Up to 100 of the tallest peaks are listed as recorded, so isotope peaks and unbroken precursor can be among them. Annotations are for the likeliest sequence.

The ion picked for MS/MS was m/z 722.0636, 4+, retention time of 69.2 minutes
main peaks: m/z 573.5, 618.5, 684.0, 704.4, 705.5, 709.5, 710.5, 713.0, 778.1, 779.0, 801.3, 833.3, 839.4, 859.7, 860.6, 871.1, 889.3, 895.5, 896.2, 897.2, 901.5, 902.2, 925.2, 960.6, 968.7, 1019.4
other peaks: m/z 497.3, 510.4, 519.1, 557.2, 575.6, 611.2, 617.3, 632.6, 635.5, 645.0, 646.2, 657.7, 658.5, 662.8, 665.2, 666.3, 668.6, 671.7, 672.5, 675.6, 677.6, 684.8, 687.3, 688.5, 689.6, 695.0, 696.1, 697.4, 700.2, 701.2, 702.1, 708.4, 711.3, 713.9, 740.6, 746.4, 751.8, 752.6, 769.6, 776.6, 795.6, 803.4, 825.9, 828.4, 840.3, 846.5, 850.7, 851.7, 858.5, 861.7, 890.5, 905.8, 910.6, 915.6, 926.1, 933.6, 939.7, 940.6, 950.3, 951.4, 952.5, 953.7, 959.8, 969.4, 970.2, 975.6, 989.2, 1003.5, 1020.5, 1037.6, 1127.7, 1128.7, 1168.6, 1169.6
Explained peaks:
684.0,y11(2+)
778.1,y13(2+)
859.7,y14(2+)
925.2,y15(2+)
968.7,y16(2+)
1127.7,y19(2+)
901.5,y23(3+)
803.4,b8
950.3,b9
1168.6,b11
666.3,b12(2+)
825.9,b15(2+)
1003.5,b18(2+)
1169.6,b11 iso1
Candidate peptides:
1. AIGENFGNFSMYTSMNQLDNHDHSR - 0.99
Mods: none; Formula: C121H177N37O42S2; Error: -1.4 ppm; Share of listed intensity explained: 31%; Bond coverage: 10 of 24; From protein: Alpha-glucosidase (SAMN02745229_02844, A0A1M5ZZ77); Taxon: Butyrivibrio fibrisolvens; Residues the ladder does not order: A1-I2, G3-F6, G7-N8, T13-S14, N16-L18, D19-R25

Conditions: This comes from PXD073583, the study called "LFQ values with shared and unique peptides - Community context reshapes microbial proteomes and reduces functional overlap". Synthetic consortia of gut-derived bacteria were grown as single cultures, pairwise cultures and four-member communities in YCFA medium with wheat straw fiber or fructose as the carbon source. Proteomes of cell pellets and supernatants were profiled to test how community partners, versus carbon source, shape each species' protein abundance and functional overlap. Experimental condition: medium: YCFA medium. The digestion used trypsin. Peptides were fragmented with CID. Fragment tolerance: 0.5 m/z.